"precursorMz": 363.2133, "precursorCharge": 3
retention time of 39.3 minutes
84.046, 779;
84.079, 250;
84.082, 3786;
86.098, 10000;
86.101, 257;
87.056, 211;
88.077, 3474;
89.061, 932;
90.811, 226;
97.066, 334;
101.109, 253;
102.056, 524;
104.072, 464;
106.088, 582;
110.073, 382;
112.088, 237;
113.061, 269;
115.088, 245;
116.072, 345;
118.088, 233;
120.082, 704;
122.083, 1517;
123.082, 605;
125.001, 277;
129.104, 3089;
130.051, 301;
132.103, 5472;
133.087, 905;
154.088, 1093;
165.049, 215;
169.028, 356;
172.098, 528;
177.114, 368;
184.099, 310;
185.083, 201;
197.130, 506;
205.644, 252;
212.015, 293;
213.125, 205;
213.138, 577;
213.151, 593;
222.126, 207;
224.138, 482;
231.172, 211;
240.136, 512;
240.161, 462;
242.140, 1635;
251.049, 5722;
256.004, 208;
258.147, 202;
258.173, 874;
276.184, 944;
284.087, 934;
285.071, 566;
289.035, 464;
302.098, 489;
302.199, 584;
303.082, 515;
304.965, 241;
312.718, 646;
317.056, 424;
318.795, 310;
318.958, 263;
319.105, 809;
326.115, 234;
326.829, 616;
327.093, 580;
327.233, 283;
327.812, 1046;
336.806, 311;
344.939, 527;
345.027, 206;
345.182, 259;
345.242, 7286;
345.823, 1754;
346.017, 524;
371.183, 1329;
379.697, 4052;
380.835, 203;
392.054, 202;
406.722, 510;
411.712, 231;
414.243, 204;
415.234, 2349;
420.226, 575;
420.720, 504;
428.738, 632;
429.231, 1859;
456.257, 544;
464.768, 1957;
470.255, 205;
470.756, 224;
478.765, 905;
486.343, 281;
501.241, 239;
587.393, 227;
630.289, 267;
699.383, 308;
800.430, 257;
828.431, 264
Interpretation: KENETRVVL
Reliability: almost certain
Modified residues: none
Elemental formula: C46H82N14O16
Precursor error: +13.5 ppm
Bonds covered: 6 of 8
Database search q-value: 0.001
Measured neutral mass: 1086.618 Da
Fragment ions: 86.098 [imm(L/I)], 132.103 [y1+], 379.697 [b6++], 84.082 [imm(K-NH3)], 429.231 [b7++], 371.183 [b6-NH3++], 478.765 [b8++], 84.046 [imm(E-H2O)], 420.226 [b7-H2O++], 102.056 [imm(E)], 240.136 [b2-H2O+], 420.720 [b7-NH3++], 486.343 [y4+], 101.109 [a1+], 501.241 [int(NETR)], 112.088 [imm(R-NH3)], 587.393 [y5+], 470.756 [b8-NH3++ 13C], 231.172 [y2+], 87.056 [imm(N)], 470.255 [b8-NH3++], 258.147 [b2+]

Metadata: Source organism: Homo sapiens. Recorded for this sample: strain: HAP1; material: cultured cells; extract: HLA class I immunopeptides (W6/32 immunoprecipitation). Prep note: protease digestion skipped. These are HCD spectra acquired on Q Exactive HF.